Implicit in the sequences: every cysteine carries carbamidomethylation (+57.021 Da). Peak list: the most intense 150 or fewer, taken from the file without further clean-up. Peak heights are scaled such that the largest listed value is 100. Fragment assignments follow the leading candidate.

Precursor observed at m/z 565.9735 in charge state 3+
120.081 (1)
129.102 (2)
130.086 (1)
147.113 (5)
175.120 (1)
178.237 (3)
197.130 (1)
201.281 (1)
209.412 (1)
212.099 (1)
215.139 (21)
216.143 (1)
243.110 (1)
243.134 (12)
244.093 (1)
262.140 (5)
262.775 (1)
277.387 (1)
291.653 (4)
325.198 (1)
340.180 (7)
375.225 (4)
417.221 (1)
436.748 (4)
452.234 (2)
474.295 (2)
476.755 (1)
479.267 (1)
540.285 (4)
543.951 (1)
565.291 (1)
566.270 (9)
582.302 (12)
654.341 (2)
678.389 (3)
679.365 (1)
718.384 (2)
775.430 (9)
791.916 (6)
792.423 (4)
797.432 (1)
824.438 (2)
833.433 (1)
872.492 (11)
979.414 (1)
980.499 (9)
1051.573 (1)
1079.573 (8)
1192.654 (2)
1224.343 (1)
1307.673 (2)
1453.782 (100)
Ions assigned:
147.113	y1 +K
262.140	y2 +D
375.225	y3 +L
474.295	y4 +V
678.389	y6 +GF
775.430	y7 +P
872.492	y8 +P
436.748	y8++
1453.782	y13
791.916	y14++ +E
243.134	b2 +IE
340.180	b3 +P
824.438	b7
129.102	y1-H2O
130.086	y1-NH3
718.384	y13-H2O++
452.234	b8-H2O++
215.139	a2
325.198	internal-PAR
582.302	internal-PARQE
120.081	Imm-F
216.143	a2 isotope
792.423	y14++ isotope
Likeliest peptide: IEPARQEPPGFVLDK (confident)
Monoisotopic mass: 1694.8992 Da
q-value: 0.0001
Organism: Trichoplusia ni
Measured neutral mass: 1694.899 Da
Order not fixed by the main ion series: A4-E7, G10-F11

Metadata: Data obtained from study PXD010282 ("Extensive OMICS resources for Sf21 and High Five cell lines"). The study covers Spodoptera frugiperda and Trichoplusia ni. Experimental condition: strain: High Five; material: cells; extract: tryptic peptides, high pH reversed-phase prefractionated; method: MaxQuant Andromeda peak list, HCD FTMS. enzyme=trypsin. Multiply charged fragments may be listed at their singly charged m/z, since the data were charge-deconvoluted.